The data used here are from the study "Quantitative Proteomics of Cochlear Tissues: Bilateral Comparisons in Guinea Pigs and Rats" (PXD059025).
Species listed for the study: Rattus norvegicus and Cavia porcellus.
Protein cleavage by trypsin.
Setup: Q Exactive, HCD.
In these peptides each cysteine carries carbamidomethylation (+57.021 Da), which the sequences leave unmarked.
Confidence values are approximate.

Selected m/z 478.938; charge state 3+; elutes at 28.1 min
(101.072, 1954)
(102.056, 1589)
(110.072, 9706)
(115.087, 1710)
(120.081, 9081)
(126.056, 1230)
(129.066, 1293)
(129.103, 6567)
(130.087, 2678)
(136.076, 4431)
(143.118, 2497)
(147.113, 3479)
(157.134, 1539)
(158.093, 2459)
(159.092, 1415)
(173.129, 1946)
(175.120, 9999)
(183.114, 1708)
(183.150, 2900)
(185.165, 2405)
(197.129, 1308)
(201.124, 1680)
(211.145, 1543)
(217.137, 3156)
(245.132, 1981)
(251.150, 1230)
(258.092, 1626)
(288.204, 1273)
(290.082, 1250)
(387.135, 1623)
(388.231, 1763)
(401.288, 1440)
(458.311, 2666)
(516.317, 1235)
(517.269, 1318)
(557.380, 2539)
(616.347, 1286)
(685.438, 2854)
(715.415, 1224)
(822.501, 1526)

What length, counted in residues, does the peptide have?
A total of 12 residues.

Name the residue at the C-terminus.
R = arginine.

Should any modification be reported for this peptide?
No reportable modification.

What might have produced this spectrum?
LPCELHQVIVAR
ID confidence: confident, 99%

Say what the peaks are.
175.120 (y1), 458.311 (y4), 557.380 (y5), 685.438 (y6), 822.501 (y7), 211.145 (b2), 158.093 (y1-NH3), 183.150 (a2), 387.135 (int. PCE), 101.072 (Imm-Q), 102.056 (Imm-E), 110.072 (Imm-H)

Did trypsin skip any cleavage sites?
No.